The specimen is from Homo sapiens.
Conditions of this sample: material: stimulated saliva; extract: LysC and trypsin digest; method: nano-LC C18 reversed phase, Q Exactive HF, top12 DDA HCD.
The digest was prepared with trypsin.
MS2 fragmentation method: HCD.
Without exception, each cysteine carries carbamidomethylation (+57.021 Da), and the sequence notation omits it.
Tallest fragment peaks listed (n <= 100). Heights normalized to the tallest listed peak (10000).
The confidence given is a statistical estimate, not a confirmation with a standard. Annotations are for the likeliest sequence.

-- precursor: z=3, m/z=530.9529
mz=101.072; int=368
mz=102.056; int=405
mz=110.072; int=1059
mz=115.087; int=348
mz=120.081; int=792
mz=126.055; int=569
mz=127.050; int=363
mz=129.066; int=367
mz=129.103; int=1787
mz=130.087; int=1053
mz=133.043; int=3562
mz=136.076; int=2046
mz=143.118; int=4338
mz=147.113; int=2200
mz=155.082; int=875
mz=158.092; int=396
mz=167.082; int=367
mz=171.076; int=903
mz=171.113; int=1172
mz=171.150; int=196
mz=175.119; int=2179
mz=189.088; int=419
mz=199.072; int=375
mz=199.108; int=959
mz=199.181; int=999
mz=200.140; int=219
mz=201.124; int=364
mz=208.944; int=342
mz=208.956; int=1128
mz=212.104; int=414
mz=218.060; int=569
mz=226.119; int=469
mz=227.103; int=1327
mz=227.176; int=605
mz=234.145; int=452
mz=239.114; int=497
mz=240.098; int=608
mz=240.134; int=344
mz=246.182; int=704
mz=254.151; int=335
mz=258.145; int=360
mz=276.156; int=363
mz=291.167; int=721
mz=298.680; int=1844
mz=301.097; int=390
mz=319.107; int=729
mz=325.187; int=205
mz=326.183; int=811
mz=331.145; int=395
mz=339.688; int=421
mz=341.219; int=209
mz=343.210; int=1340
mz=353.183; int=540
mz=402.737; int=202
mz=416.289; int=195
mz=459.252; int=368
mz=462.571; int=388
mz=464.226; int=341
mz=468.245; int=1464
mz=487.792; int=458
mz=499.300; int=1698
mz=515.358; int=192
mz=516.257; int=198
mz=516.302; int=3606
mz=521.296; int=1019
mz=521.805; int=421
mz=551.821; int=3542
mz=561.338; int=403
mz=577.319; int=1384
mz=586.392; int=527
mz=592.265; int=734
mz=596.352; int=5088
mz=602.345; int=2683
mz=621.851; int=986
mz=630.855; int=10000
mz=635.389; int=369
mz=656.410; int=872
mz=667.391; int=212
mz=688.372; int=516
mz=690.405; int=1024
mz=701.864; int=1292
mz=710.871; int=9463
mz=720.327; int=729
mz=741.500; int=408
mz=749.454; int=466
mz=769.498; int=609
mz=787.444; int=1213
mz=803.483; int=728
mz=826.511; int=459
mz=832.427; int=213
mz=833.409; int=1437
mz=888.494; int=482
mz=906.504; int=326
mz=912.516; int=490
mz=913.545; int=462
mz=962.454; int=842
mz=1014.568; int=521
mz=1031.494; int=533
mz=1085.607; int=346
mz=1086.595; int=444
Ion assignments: internal AG-CO (101.07), internal AG (129.07), imm. C(cam) (133.04), a2 (143.12), y1-NH3 (158.09), b2 (171.11), y1 (175.12), internal IS (201.12), internal CG (218.06), internal GIS-H2O (240.13), internal GIS (258.15), internal CGT-H2O (301.10), internal CGT (319.11), b3 (331.15), internal SRV (343.21), y7²⁺ (402.74), y9²⁺ (487.79), y10²⁺ (516.30), y11²⁺ (551.82), y5 (561.34), y12²⁺ (602.35), y13-H2O²⁺ (621.85), y13²⁺ (630.86), y14-H2O²⁺ (701.86), y14²⁺ (710.87), y7-NH3 (787.44), y10-NH3 (1014.57), y11-NH3 (1085.61)
Putative IDs:
1) GLCGTAGGISRVSSIR, 0.99
Mods: only the fixed ones
Calculated monoisotopic mass: 1589.8308 Da
Mass error: +3.8 ppm
Cleavages seen: 9 of 15
Protein match: Keratin, type I cuticular Ha6 (KRT36, O76013)
Location: 17-32